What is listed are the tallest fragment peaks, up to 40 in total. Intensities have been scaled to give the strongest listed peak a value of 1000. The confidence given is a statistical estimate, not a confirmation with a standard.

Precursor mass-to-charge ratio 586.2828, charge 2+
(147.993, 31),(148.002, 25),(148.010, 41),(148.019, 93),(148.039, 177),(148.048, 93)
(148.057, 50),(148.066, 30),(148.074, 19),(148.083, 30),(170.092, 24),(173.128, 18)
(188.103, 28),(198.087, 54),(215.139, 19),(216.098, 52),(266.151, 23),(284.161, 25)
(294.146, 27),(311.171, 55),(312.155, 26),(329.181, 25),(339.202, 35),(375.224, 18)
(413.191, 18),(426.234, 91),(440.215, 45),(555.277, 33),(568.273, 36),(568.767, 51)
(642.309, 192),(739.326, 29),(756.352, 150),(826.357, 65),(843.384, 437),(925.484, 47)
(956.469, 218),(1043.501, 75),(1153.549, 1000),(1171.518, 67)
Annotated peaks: 339.202 y3+ +GPR(+10.01), 426.234 y4+ +S, 555.277 y5+ +E, 642.309 y6+ +S, 756.352 y7+ +N, 843.384 y8+ +S, 956.469 y9+ +I, 1043.501 y10+ +S, 216.098 b2+ +QS, 329.181 b3+ +I, 739.326 y7-NH3+, 826.357 y8-NH3+, 413.191 y8-H2O++, 198.087 b2-H2O+, 311.171 b3-H2O+, 312.155 b3-NH3+, 188.103 a2+
Possible identities:
* QSISNSESGPR(+10.01) (prob. 99%)
Molecular formula: C39[13C]6H76N12[15N]4O20
Calculated monoisotopic mass: 1170.5504 Da
Mass error: +0.5 ppm
Intensity explained: 44%
Backbone bonds with an ion: 8 of 10
Observed mass: 1170.551 Da
Order taken from the database: G9-R11

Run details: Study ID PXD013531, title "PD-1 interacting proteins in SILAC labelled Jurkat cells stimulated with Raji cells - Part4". The sample was prepared from Homo sapiens. Sample details: strain: Jurkat T cells with heavy-labelled Raji B cells; material: PD-1-OST affinity-purified complexes from cell lysate; extract: Strep-Tactin affinity purification. The peptides come from proteins digested with trypsin. The mass spectrometer was Orbitrap Fusion Lumos. Fragment m/z values are singly charged equivalents where a charge could be assigned, and as recorded otherwise.